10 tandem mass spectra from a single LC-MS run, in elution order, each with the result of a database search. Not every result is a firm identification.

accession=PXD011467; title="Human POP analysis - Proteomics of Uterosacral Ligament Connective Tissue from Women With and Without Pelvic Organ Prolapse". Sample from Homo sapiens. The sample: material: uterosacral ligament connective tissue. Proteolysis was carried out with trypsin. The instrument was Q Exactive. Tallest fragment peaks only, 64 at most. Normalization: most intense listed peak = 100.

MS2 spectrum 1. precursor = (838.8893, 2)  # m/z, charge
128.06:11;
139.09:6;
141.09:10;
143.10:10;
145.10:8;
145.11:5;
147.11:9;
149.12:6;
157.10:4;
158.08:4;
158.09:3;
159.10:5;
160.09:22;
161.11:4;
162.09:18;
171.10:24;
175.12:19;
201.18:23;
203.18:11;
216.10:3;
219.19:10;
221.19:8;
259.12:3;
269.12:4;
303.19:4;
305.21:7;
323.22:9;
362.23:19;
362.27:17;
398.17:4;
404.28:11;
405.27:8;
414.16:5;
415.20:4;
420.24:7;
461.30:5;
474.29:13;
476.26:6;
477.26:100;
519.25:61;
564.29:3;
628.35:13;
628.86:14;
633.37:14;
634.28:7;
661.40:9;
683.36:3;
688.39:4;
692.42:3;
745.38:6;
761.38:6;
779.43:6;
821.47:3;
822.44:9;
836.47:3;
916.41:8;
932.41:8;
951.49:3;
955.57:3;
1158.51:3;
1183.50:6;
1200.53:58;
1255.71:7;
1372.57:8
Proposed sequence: [iTRAQ8plex]-GDP[Oxidation]GNPGQDSQER 45%; or [iTRAQ8plex]-GDPGNP[Oxidation]GQDSQER 25%
The site of the modification is ambiguous.
Assigned peaks (first sequence): y1-NH3 = 158.09, y1 = 175.12, int(SQ) = 216.10, int(GNP) = 269.12, int(PGQD) = 398.17, b2 = 477.26, y4 = 519.25, y5 = 634.28, b5 = 761.38, y8 = 916.41, y11-NH3 = 1183.50, y11 = 1200.53

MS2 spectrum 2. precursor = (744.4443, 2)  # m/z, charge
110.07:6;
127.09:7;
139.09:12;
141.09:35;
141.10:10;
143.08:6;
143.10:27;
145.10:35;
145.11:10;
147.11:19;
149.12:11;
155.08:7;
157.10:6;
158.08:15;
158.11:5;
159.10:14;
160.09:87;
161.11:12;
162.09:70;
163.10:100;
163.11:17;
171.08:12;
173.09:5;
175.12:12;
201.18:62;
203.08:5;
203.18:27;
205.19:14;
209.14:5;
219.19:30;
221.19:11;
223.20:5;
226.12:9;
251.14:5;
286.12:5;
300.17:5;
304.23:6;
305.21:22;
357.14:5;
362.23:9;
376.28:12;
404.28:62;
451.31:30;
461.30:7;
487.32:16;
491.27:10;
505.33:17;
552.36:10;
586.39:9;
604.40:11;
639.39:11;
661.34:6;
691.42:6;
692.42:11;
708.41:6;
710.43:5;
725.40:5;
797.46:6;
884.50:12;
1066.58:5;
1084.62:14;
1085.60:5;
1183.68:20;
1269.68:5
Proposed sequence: [iTRAQ8plex]-VTVSSASTK[iTRAQ8plex] 99%
Source protein: Immunoglobulin gamma-1 heavy chain (P0DOX5); Protein positions: 115-123
Assigned peaks: cleaved tag = 305.21, a1 = 376.28, b1 = 404.28, y1 = 451.31, b2-H2O = 487.32, b2 = 505.33, y2 = 552.36, b3-H2O = 586.39, b3 = 604.40, y3 = 639.39, b4 = 691.42, y4-H2O = 692.42, y4 = 710.43, y5 = 797.46, y6 = 884.50, y8 = 1084.62

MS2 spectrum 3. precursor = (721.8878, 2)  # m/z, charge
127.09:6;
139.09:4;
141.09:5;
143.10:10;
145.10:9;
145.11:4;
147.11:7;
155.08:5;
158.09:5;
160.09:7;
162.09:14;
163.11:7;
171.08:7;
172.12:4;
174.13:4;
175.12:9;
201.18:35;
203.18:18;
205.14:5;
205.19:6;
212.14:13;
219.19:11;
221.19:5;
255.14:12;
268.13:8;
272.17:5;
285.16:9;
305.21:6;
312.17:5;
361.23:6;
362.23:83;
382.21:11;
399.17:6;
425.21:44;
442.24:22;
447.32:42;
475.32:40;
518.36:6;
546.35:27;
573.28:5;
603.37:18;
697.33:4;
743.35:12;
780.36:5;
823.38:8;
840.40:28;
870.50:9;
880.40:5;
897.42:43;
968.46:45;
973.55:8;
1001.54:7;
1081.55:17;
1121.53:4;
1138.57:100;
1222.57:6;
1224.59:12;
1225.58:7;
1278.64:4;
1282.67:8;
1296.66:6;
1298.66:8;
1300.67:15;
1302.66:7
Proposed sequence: [iTRAQ8plex]-GLAGPP[Oxidation]GMP[Oxidation]GPR 75%
Assigned peaks: int(GP-CO) = 127.09, int(GP) = 155.08, y1-NH3 = 158.09, int(P[Oxidation]G) = 171.08, y1 = 175.12, y2-NH3 = 255.14, int(GPP[Oxidation]) = 268.13, y2 = 272.17, y3-NH3 = 312.17, b1 = 362.23, int(PP[Oxidation]GM) = 399.17, y4-NH3 = 425.21, y4 = 442.24, a2 = 447.32, b2 = 475.32, a3 = 518.36, b3 = 546.35, y5 = 573.28, b4 = 603.37, y7 = 743.35, y8-NH3 = 823.38, y8 = 840.40, b7 = 870.50, y9-NH3 = 880.40, y9 = 897.42, y10 = 968.46, b8 = 1001.54, y11 = 1081.55

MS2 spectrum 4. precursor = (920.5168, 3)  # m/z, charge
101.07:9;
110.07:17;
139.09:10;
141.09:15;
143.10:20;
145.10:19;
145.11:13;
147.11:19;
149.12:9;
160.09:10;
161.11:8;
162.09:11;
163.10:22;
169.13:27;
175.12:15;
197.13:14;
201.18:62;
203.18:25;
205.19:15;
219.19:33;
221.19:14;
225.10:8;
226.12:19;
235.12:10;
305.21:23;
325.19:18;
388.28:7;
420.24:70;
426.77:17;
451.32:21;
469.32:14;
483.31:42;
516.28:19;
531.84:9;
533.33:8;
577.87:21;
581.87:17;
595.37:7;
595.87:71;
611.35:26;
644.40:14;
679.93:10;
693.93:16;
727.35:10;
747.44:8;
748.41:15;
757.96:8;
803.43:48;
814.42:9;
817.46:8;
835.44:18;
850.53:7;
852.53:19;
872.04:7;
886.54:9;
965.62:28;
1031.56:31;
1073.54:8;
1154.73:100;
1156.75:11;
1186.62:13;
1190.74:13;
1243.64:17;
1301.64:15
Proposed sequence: [iTRAQ8plex]-DK[iTRAQ8plex]LPQPVQPDPVSHC[Carbamidomethyl]K[iTRAQ8plex] isolated at M+2 98%
Source protein: Integrin beta-1 (ITGB1, P05556); Protein positions: 677-692
Assigned peaks: immonium Q = 101.07, immonium H = 110.07, cleaved tag = 305.21, int(QPV) = 325.19, b1 = 420.24, b2++ = 426.77, y1 = 451.32, b3++ = 483.31, y6++ = 516.28, b4++ = 531.84, b5++ = 595.87, y2 = 611.35, b6++ = 644.40, b7++ = 693.93, y3 = 748.41, b8++ = 757.96, y4 = 835.44, b2 = 852.53, b3 = 965.62, y6 = 1031.56, b5 = 1190.74, y8 = 1243.64

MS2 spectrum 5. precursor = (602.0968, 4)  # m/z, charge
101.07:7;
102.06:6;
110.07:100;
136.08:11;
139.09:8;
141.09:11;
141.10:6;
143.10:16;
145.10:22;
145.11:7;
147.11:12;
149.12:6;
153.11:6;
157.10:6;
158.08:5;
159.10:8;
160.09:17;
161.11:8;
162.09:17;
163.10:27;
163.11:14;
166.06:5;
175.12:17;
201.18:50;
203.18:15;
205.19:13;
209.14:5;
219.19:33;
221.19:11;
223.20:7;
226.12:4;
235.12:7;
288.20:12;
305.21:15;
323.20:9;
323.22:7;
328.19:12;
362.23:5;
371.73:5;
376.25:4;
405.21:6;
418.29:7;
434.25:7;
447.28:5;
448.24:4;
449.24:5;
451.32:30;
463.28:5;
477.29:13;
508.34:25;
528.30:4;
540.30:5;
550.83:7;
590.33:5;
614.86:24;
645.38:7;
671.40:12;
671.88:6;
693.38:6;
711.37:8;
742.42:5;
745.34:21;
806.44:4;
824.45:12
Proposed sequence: [iTRAQ8plex]-SK[iTRAQ8plex]EFQLFSSPHGK[iTRAQ8plex] isolated at M+1 99%
Source protein: Serotransferrin (TF, P02787); Protein positions: 298-310
Assigned peaks: immonium Q = 101.07, immonium E = 102.06, immonium H = 110.07, cleaved tag = 305.21, y3++ = 323.20, y4++ = 371.73, y1 = 451.32, b3++ = 477.29, y2 = 508.34, b4++ = 550.83, b5++ = 614.86, b6++ = 671.40

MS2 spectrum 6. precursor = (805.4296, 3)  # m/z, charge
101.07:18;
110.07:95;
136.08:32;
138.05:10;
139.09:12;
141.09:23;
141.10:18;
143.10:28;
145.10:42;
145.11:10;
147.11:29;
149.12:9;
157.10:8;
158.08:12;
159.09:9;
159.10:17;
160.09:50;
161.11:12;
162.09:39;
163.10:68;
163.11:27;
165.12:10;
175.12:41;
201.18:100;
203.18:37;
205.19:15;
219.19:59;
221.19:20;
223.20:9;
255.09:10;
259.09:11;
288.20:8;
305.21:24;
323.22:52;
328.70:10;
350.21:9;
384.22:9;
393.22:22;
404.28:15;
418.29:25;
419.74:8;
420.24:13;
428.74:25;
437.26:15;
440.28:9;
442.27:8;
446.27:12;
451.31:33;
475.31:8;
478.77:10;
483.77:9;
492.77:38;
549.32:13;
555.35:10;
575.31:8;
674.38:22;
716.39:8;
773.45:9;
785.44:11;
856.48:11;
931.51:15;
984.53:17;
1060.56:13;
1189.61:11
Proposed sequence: [iTRAQ8plex]-LHTEAQIQEEGTVVELTGR 99%
Source protein: Alpha-2-macroglobulin (A2M, P01023); Protein positions: 320-338
Assigned peaks: immonium Q = 101.07, immonium H = 110.07, y1 = 175.12, cleaved tag = 305.21, b3++ = 328.70, b4-H2O++ = 384.22, b4++ = 393.22, b1 = 418.29, b5-H2O++ = 419.74, b5++ = 428.74, y4 = 446.27, b6-H2O++ = 483.77, b6++ = 492.77, b7++ = 549.32, b2 = 555.35, y5 = 575.31, y6 = 674.38, y7 = 773.45, b4 = 785.44, b5 = 856.48, y9 = 931.51, b6 = 984.53, y10 = 1060.56, y11 = 1189.61

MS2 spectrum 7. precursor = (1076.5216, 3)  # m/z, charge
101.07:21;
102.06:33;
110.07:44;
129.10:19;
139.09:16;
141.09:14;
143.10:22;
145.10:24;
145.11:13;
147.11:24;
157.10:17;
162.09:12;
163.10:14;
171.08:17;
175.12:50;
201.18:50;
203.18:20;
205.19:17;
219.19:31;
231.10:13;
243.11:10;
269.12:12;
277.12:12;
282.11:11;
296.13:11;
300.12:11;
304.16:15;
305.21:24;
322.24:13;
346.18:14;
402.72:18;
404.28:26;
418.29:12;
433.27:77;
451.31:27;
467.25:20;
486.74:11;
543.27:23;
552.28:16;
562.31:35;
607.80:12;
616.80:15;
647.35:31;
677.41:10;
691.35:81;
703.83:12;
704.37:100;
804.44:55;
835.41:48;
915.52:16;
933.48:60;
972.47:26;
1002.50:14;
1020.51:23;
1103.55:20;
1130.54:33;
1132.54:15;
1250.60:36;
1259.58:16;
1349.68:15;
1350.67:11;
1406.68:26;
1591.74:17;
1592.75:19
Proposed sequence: [iTRAQ8plex]-QEELESTEVGVQGGAFEGTHMGPFVER isolated at M+3 98%
Source protein: EH domain-containing protein 2 (EHD2, Q9NZN4); Protein positions: 399-425
Assigned peaks: immonium Q = 101.07, immonium E = 102.06, immonium H = 110.07, int(VG-CO) = 129.10, int(VG) = 157.10, y1 = 175.12, int(TE) = 231.10, int(QGG) = 243.11, int(FE) = 277.12, int(GTH) = 296.13, y2 = 304.16, b1 = 433.27, y8++ = 486.74, b2 = 562.31, y5 = 647.35, b3 = 691.35, y12++ = 703.83, y6 = 704.37, b4 = 804.44, y7 = 835.41, b5 = 933.48, y8 = 972.47, b6-H2O = 1002.50, b6 = 1020.51, b7-H2O = 1103.55, y10 = 1130.54, b8 = 1250.60, y11 = 1259.58, b9 = 1349.68, b10 = 1406.68, y15 = 1591.74, y15 M+1 = 1592.75

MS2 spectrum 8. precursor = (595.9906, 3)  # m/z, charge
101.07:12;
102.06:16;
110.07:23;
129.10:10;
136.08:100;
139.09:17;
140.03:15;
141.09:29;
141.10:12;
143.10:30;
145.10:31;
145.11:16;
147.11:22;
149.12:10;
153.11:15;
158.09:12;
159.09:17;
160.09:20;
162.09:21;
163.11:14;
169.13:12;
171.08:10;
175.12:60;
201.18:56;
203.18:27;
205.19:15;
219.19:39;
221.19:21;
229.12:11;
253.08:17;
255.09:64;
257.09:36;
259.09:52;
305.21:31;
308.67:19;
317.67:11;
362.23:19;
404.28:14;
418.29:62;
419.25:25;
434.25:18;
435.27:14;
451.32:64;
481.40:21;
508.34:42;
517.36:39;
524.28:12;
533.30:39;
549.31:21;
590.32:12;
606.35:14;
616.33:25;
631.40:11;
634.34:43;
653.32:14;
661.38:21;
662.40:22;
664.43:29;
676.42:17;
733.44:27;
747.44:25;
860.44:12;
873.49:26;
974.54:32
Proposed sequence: [iTRAQ8plex]-GGNTLTGM[Oxidation]ALNFIR isolated at M+1 99%
Source protein: Collagen alpha-1(XII) chain (COL12A1, Q99715); Protein positions: 1273-1286
Assigned peaks: y1-NH3 = 158.09, y1 = 175.12, b1 = 362.23, b2 = 419.25, y3 = 435.27, b3 = 533.30, y4 = 549.31, a4 = 606.35, b4-H2O = 616.33, b4 = 634.34, y5 = 662.40, y6 = 733.44, b5 = 747.44, y8-CH4SO = 873.49, y9-CH4SO = 974.54

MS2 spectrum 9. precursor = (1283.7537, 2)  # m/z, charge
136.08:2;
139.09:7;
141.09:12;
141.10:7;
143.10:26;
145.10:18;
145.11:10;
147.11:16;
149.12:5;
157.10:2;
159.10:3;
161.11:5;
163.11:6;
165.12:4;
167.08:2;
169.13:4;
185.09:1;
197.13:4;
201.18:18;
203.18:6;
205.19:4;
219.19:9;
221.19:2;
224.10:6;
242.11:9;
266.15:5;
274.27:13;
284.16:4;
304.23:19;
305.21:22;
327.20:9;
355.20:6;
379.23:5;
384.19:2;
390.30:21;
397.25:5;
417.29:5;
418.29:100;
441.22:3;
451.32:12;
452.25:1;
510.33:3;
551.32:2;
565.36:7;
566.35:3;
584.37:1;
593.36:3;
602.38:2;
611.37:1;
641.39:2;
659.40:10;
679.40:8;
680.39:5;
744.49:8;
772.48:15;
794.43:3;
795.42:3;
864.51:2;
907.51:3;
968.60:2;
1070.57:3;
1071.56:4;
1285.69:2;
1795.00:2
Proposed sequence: [iTRAQ8plex]-LPSGLPVSLLTLYLDNNK[iTRAQ8plex] isolated at M+1 25%; or [iTRAQ8plex]-LPSGLPVSLLTLYLDN[Deamidated]NK[iTRAQ8plex] 15%
Deamidation and a 13C precursor both add about 1 Da.
Assigned peaks (first sequence): immonium Y = 136.08, int(PSG-H2O) = 224.10, int(PSG) = 242.11, int(PVS-H2O) = 266.15, int(PVS) = 284.16, cleaved tag = 305.21, int(PSGL) = 355.20, a1 = 390.30, int(LPVS) = 397.25, b1 = 418.29, y1 = 451.32, int(PVSLL) = 510.33, int(PSGLPV) = 551.32, y2 = 565.36, b3-H2O = 584.37, b3 = 602.38, int(PVSLLT) = 611.37, b4-H2O = 641.39, b4 = 659.40, y3 = 679.40, a5 = 744.49, b5 = 772.48, y4 = 794.43, y5 = 907.51, b7 = 968.60, y6 = 1070.57

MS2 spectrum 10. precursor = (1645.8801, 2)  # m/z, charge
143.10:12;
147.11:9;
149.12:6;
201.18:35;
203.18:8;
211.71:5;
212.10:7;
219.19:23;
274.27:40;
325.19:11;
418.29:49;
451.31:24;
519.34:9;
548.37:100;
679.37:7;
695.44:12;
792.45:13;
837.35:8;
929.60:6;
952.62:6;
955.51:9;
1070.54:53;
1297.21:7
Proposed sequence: [iTRAQ8plex]-ITC[Carbamidomethyl]IYDPLGTISEEDLPNLFFPK[iTRAQ8plex] 90%
Source protein: Olfactomedin-like protein 1 (OLFML1, Q6UWY5); Protein positions: 341-363
Assigned peaks: int(PN) = 212.10, int(LPN) = 325.19, b1 = 418.29, y1 = 451.31, b2 = 519.34, y2 = 548.37, b3 = 679.37, y3 = 695.44, b4 = 792.45, b5 = 955.51, b6 = 1070.54